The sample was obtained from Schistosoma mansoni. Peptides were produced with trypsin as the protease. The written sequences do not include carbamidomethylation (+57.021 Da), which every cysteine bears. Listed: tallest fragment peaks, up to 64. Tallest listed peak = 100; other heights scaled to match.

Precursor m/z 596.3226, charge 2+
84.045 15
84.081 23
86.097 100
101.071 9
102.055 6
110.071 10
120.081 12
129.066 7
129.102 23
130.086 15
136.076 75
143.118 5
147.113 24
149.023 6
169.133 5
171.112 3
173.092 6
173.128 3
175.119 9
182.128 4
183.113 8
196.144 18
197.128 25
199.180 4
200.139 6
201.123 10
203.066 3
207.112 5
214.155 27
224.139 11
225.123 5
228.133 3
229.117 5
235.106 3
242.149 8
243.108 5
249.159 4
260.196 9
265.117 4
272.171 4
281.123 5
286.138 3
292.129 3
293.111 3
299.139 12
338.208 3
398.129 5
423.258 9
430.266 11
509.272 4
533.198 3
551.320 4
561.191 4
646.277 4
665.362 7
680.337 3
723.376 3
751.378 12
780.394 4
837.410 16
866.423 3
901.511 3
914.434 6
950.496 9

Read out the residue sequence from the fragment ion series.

With a charge of 2+, the precursor at m/z 596.3226 amounts to 1190.631 Da as a neutral molecule.

From a start of water plus a proton (19.018), the y ions read from the C-terminal end:
y1 147.113: +128.095 = K
y2 260.196: +113.083 = L/I
y3 423.258: +163.062 = Y
y? 551.320: +128.062 = a gap that may be Q, or A + G (this step gives no order)
y? 665.362: +114.042 = N
y? 780.394: +115.032 = D
y? 837.410: +57.016 = G
y? 950.496: +113.086 = L/I
Gap from the last y ion to MH+: 241.14 = a gap that may be L/I + Q (this step gives no order)

These singly charged ions give only part of the sequence: [gap 241.14]LGDN[gap 128.062]YLK. L is written for L/I.

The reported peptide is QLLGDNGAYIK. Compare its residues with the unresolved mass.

The gap of 241.14 is QL, calculated 241.143.
The gap of 128.062 is GA, calculated 128.059.
The peptide's calculated mass is 1190.630 Da.

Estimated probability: 99%
Explained peaks: {"147.113": "y1", "260.196": "y2", "423.258": "y3", "551.320": "y5", "665.362": "y6", "780.394": "y7", "837.410": "y8", "950.496": "y9", "242.149": "b2", "129.102": "y1-H2O", "130.086": "y1-NH3", "224.139": "b2-H2O", "225.123": "b2-NH3", "338.208": "b3-NH3", "509.272": "b5-H2O", "680.337": "b7-H2O", "751.378": "b8-H2O", "914.434": "b9-H2O", "101.071": "a1", "214.155": "a2", "129.066": "int GA", "143.118": "int LG-CO", "171.112": "int LG", "207.112": "int AY-CO", "235.106": "int AY", "243.108": "int NGA", "286.138": "int LGD", "292.129": "int GAY", "84.045": "Q-NH3 immonium", "84.081": "K-NH3 immonium", "86.097": "L/I immonium", "136.076": "Y immonium"}